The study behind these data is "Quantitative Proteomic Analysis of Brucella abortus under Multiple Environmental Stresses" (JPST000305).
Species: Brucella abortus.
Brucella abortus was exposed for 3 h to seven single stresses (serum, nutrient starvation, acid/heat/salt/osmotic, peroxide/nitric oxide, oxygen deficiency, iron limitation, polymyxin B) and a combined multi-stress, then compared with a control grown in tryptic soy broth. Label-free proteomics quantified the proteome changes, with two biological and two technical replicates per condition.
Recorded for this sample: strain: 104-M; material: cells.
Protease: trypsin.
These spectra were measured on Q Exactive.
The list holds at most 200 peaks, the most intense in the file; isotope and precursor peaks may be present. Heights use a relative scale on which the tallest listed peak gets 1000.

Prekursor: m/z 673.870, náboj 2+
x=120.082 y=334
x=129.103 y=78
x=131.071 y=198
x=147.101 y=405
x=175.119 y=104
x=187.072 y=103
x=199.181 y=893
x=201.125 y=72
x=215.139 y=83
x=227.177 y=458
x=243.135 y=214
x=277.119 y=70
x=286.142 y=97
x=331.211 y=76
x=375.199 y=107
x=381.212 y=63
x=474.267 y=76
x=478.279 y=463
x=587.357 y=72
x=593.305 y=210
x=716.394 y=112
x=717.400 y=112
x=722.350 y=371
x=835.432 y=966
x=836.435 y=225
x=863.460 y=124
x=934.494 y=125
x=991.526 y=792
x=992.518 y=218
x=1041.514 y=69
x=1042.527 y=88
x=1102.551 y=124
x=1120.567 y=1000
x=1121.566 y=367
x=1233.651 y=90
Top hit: LLEGVLEDFGVR [secure]
Molecular formula: C61H99N15O19
Monoisotopic mass: 1345.7242 Da
Bond coverage: 10 of 11
Source protein: DNA translocase FtsK (BruAb1_1872, Q57B00)
Explained peaks: 120.082 [imm(F)]; 175.119 [y1]; 187.072 [internal EG]; 199.181 [a2]; 215.139 [internal LE-CO]; 227.177 [b2]; 243.135 [internal LE]; 286.142 [internal EGV]; 331.211 [y3]; 478.279 [y4]; 593.305 [y5]; 722.350 [y6]; 835.432 [y7]; 836.435 [y7 13C]; 934.494 [y8]; 991.526 [y9]; 1102.551 [y10-H2O]; 1120.567 [y10]; 1121.566 [y10 13C]; 1233.651 [y11]
Another precursor seems to contribute: KAGADIVGAEELFEIVNGGK [z=3] - 375.199 [y4]; 474.267 [y5]; 587.357 [y6]; 716.394 [y7]; 863.460 [y8]